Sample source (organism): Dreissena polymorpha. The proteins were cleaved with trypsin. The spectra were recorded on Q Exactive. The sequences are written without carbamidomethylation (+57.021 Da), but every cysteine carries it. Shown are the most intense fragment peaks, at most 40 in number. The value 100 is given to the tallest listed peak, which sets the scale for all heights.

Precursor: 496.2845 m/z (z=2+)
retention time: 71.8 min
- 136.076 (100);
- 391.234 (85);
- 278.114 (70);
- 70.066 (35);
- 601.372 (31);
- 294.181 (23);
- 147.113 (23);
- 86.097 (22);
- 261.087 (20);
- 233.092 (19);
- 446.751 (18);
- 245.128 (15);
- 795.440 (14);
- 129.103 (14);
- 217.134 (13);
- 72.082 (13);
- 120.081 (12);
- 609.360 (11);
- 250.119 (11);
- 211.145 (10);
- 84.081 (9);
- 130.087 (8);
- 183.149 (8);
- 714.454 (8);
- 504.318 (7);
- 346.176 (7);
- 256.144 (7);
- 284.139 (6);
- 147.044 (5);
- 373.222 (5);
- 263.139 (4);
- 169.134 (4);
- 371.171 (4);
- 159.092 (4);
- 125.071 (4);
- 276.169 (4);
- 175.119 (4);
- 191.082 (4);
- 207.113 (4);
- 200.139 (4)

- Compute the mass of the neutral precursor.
  990.554 Da; that is (m/z − 1.00728) times 2.

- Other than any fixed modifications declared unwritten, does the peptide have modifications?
  The answer is no.

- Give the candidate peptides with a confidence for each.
  YNIPLPFK 99%

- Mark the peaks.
  immonium P 70.066
immonium K-NH3 84.081
immonium L/I 86.097
immonium F 120.081
y(1)-H2O+ 129.103
y(1)-NH3+ 130.087
immonium Y 136.076
y(1)+ 147.113
IP-CO internal 183.149
IP internal 211.145
PF-CO internal 217.134
PF internal 245.128
a(2)+ 250.119
b(2)-NH3+ 261.087
y(2)-H2O+ 276.169
b(2)+ 278.114
y(2)+ 294.181
y(3)-H2O+ 373.222
y(3)+ 391.234
y(4)+ 504.318
y(5)+ 601.372
y(6)+ 714.454